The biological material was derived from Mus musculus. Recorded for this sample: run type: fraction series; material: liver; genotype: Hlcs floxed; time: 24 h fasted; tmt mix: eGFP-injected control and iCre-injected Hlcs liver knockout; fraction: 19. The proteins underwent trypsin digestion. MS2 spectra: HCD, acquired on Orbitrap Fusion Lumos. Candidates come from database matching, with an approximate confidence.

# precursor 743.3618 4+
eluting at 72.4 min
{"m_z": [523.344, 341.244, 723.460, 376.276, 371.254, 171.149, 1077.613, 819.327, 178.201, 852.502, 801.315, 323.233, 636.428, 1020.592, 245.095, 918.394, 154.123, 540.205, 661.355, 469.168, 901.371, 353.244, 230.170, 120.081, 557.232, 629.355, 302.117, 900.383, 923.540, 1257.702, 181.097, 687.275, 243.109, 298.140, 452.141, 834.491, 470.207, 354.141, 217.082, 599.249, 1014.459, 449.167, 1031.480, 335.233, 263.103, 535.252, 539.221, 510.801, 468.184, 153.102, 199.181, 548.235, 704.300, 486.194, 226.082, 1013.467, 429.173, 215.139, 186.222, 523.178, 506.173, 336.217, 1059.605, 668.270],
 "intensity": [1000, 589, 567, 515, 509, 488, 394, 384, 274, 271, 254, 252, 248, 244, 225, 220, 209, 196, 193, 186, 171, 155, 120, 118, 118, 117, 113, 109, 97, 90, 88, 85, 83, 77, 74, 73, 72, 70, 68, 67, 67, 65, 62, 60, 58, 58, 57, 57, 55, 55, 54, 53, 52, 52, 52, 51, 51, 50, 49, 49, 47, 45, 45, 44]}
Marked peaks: y2 (523.34); y4 (723.46); y1 (376.28); y8 (1077.61); b7 (819.33); y5 (852.50); b7-18 (801.32); y3 (636.43); y7 (1020.59); internal-PM[Oxidation] (245.10); b8 (918.39); b5-17 (540.21); y10(2+) (661.36); b4-17 (469.17); b8-17 (901.37); intact tag (230.17); imm(F) (120.08); b5 (557.23); y10-64(2+) (629.36); internal-PM[Oxidation]G (302.12); b8-18 (900.38); y6 (923.54); y10-64 (1257.70); b6-17 (687.28); b2 (243.11); internal-PAE (298.14); y5-18 (834.49); internal-PM[Oxidation]GPA (470.21); b3-17 (354.14); internal-TD (217.08); internal-PM[Oxidation]GPAE (599.25); b9-17 (1014.46); internal-DAFD (449.17); b9 (1031.48); internal-FD (263.10); b5-18 (539.22); y7(2+) (510.80); b4-18 (468.18); b6 (704.30); b4 (486.19); b2-17 (226.08); b9-18 (1013.47); internal-NQDA (429.17); internal-IT (215.14); y8-18 (1059.61)
Candidate: QNQDAFDVIITDSSDPM[Oxidation]GPAESLFK[TMT6plex] [95%]
Chemical formula: C126[13C]4H201N30[15N]O46S; Theoretical neutral mass: 2969.4167 Da; Residues whose order the peaks leave open: Q1-N2, Q3-D4, I10-D15, P16-M17